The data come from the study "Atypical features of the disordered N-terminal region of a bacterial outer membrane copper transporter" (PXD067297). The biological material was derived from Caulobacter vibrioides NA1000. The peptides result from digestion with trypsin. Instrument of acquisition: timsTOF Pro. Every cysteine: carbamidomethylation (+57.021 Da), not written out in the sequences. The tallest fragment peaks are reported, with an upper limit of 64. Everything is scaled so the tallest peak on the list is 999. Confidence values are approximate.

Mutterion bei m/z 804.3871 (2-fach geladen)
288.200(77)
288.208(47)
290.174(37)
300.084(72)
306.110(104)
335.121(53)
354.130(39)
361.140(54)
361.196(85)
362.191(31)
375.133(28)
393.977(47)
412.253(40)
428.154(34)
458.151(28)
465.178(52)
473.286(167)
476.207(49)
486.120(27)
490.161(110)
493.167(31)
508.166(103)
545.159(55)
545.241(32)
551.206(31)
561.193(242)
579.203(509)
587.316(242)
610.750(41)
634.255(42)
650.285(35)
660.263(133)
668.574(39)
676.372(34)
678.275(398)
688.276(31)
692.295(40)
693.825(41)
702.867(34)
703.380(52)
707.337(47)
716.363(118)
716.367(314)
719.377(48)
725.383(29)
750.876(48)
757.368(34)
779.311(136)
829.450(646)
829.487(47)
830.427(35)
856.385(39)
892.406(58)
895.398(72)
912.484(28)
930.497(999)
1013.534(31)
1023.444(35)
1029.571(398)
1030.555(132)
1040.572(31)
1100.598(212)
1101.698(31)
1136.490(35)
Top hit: DSDW(kyn)AVTLENANLR [fairly high, 90%]
Modified residues: oxidation to kynurenine on W4
Chemical formula: C67H106N20O26
Monoisotopic mass: 1606.7587 Da
Error: +0.6 ppm
Backbone bonds with an ion: 8 of 13
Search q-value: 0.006
Protein: Stalk cross-band protein StpB (stpB, A0A0H3CAY8)
Position in protein: 328-341
Organism: Caulobacter vibrioides
Observed mass: 1606.760 Da
Order not shown by the fragments: D1-W4, A11-N12, L13-R14
Matched peaks: 288.200 (y2) | 473.286 (y4) | 587.316 (y5) | 716.367 (y6) | 829.450 (y7) | 930.497 (y8) | 1029.571 (y9) | 1100.598 (y10) | 508.166 (b4) | 579.203 (b5) | 678.275 (b6) | 779.311 (b7) | 892.406 (b8) | 912.484 (y8-H2O) | 300.084 (b3-H2O) | 490.161 (b4-H2O) | 561.193 (b5-H2O) | 660.263 (b6-H2O) | 551.206 (a5) | 306.110 (internal DW(kyn))